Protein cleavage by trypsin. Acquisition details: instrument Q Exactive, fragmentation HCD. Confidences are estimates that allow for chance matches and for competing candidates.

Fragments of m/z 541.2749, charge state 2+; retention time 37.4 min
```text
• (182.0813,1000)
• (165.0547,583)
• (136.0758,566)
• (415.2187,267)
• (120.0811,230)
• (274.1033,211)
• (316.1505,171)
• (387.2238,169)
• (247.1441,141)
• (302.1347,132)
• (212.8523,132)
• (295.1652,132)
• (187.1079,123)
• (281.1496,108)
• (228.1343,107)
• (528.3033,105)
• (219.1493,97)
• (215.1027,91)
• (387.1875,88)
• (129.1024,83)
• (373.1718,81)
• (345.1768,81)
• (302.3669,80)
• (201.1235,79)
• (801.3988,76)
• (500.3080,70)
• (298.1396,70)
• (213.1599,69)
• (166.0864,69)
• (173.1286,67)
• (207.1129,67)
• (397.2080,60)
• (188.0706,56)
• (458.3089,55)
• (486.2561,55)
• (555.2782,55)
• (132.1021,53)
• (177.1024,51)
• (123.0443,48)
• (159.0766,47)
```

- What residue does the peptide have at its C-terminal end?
  Tyrosine (Y).

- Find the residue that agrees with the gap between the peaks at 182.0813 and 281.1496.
  The spacing of 99.0683 matches valine (V), whose residue mass is 99.0684.

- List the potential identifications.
  LSDVLSADVY
How sure: very high, 99%

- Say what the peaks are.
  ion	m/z
y1 +Y	182.0813
y2 +V	281.1496
b2 +LS	201.1235
b3 +D	316.1505
b4 +V	415.2187
b5 +L	528.3033
b8 +SAD	801.3988
b3-H2O	298.1396
b4-H2O	397.2080
a2	173.1286
a4	387.2238
a5	500.3080
SA internal	159.0766
DV-CO internal	187.1079
VL internal	213.1599
DV internal	215.1027
SAD internal	274.1033
SDV internal	302.1347
SADV internal	373.1718
LSAD internal	387.1875
imm Y	136.0758

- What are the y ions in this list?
  y1 and y2.